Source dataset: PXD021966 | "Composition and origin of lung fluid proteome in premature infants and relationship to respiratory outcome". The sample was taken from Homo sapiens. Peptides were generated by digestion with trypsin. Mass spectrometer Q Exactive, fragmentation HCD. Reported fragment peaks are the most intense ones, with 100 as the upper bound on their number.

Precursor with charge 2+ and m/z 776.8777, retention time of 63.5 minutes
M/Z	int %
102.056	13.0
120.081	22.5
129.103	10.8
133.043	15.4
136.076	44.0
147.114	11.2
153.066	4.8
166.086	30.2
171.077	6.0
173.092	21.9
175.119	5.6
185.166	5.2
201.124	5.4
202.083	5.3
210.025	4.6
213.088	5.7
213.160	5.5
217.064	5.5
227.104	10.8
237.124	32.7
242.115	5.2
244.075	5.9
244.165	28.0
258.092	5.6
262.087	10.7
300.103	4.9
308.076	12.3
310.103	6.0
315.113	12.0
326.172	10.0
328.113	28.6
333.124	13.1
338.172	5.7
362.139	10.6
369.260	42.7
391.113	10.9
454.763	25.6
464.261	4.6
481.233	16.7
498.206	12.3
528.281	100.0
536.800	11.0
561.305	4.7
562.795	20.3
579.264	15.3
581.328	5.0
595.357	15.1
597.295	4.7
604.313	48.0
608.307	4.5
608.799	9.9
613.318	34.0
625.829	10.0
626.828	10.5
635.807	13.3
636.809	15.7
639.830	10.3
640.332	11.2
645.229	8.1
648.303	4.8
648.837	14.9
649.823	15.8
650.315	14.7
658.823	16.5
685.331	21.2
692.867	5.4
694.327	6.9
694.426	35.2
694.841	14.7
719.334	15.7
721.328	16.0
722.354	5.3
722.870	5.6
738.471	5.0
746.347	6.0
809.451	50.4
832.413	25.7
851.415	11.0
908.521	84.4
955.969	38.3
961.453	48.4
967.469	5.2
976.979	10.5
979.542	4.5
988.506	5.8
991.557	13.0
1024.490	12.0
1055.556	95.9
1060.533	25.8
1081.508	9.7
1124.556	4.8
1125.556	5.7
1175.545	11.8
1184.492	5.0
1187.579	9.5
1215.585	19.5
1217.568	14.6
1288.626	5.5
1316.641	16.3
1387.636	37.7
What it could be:
  LVRPEVDVM[+15.9949]C[+57.0215]TAF, firm, 99%
Modified residues: oxidation on M9 and carbamidomethylation on C10 | Elemental formula: C67H109N17O21S2 | Theoretical neutral mass: 1551.7425 Da | Precursor mass error: -1.1 ppm | Explained intensity: 50% | Bond coverage: 10 of 12 | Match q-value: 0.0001 | Protein match: Albumin (ALB, P02768) | Position in protein: 139-151 | Protein's organism: Homo sapiens | Neutral mass: 1551.741 Da | Peptide ends: one end was not made by the enzyme | Residues whose order the peaks leave open: L1-V2, P4-E5
Fragment matches: 102.056 [imm. E]; 120.081 [imm. F]; 133.043 [imm. C(cam)]; 166.086 [y1]; 173.092 [int. TA]; 185.166 [a2]; 213.160 [b2]; 227.104 [int. PE]; 237.124 [y2]; 244.075 [int. C[+57.0215]T-H2O]; 262.087 [int. C[+57.0215]T]; 308.076 [int. M[+15.9949]C[+57.0215]]; 315.113 [int. C[+57.0215]TA-H2O]; 326.172 [int. PEV]; 333.124 [int. C[+57.0215]TA]; 338.172 [y3]; 362.139 [int. DVM[+15.9949]]; 369.260 [b3]; 454.763 [b8^2]; 498.206 [y4]; 528.281 [b9^2]; 595.357 [b5]; 645.229 [y5]; 649.823 [b11-H2O^2]; 650.315 [b11-NH3^2]; 658.823 [b11^2]; 685.331 [b12-H2O^2]; 694.426 [b6]; 809.451 [b7]; 908.521 [b8]; 991.557 [b9-CH4SO]; 1055.556 [b9]; 1184.492 [y10]; 1215.585 [b10]; 1316.641 [b11]